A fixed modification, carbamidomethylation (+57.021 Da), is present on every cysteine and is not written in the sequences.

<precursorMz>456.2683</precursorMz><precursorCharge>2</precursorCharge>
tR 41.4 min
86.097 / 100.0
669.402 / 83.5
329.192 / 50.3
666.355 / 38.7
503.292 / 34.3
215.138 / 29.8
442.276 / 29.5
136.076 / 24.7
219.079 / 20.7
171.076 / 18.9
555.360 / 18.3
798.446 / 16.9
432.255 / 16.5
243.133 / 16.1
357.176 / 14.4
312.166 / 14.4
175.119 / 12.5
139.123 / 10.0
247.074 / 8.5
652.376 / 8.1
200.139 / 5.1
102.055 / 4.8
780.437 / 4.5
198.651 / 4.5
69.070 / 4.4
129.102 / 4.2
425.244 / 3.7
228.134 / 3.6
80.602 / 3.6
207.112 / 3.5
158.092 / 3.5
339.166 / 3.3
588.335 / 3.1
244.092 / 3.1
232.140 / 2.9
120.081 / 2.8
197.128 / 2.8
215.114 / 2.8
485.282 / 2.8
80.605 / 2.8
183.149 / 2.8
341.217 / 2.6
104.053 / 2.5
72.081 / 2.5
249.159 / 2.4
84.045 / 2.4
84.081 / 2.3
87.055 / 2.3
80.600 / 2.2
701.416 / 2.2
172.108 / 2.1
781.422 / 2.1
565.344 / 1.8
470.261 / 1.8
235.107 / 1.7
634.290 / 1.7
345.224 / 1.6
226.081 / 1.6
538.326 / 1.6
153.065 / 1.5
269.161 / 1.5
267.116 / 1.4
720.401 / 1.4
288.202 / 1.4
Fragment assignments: 175.119 (y1), 232.140 (y2), 329.192 (y3), 442.276 (y4), 555.360 (y5), 669.402 (y6), 798.446 (y7), 243.133 (b2), 357.176 (b3), 470.261 (b4), 158.092 (y1-NH3), 215.114 (y2-NH3), 312.166 (y3-NH3), 652.376 (y6-NH3), 780.437 (y7-H2O), 781.422 (y7-NH3), 339.166 (b3-H2O), 215.138 (a2), 200.139 (int(NL-CO)), 226.081 (int(EN-H2O)), 228.134 (int(NL)), 244.092 (int(EN)), 341.217 (int(NLL)), 84.045 (E-H2O immonium), 86.097 (L/I immonium), 87.055 (N immonium), 102.055 (E immonium)
Sequences that fit:
1. IENLLPGR [firm, 99%]
Modified residues: none
Chemical formula: C40H70N12O12
Calculated monoisotopic mass: 910.5236 Da
Error: -1.7 ppm
Share of listed intensity explained: 64%
Bond coverage: 7 of 7
Precursor neutral mass: 910.522 Da
Stretches of unproven order: none
Likely also present: DMYASLGR (2+), giving 247.074 (b2), 345.224 (y3), 432.255 (y4), 503.292 (y5), 666.355 (y6)

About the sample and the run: The sample originates from Schistosoma mansoni. Sample conditions: material: esophageal fragment of adult worm; time: adult, 45 days after mouse infection. The enzyme used for digestion was trypsin. Acquisition instrument: Q Exactive HF.